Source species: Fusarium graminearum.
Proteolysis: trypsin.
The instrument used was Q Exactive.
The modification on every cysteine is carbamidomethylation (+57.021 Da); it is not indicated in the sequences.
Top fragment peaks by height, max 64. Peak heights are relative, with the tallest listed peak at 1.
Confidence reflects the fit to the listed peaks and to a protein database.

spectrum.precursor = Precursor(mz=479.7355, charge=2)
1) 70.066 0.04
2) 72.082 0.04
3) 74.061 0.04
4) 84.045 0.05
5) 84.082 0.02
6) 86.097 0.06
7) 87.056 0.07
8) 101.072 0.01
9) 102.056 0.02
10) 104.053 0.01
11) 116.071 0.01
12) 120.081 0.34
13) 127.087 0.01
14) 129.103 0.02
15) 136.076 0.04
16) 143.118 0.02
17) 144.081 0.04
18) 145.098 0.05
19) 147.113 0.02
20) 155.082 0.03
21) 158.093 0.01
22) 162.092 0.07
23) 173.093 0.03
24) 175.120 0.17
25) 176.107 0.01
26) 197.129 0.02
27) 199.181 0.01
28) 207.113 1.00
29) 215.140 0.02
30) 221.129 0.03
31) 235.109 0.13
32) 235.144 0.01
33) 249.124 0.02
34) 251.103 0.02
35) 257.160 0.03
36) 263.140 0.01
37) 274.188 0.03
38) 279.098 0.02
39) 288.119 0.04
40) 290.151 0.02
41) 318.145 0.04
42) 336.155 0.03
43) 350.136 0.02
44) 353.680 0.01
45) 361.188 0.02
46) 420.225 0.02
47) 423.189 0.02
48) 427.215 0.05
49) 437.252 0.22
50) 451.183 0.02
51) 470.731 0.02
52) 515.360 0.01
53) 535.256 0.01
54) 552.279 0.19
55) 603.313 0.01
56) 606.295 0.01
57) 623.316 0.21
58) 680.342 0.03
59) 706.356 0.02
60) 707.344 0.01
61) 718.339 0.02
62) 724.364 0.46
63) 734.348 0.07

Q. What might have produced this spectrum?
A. SFTADYVR
Probability correct: 0.99

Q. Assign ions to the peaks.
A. {"72.082": "imm(V)", "74.061": "imm(T)", "120.081": "imm(F)", "136.076": "imm(Y)", "145.098": "internal TA-CO", "155.082": "internal TA-H2O", "158.093": "y1-NH3", "173.093": "internal TA", "175.120": "y1", "207.113": "a2", "221.129": "internal FT-CO", "235.109": "b2", "235.144": "internal YV-CO", "249.124": "internal FT", "251.103": "internal DY-CO", "257.160": "y2-NH3", "263.140": "internal YV", "274.188": "y2", "279.098": "internal DY", "288.119": "internal TAD", "318.145": "b3-H2O", "336.155": "b3", "350.136": "internal ADY", "353.680": "y6-H2O++", "420.225": "y3-NH3", "427.215": "y7-H2O++", "437.252": "y3", "451.183": "internal TADY", "470.731": "precursor-H2O++", "535.256": "y4-NH3", "552.279": "y4", "606.295": "y5-NH3", "623.316": "y5", "706.356": "y6-H2O", "707.344": "y6-NH3", "724.364": "y6"}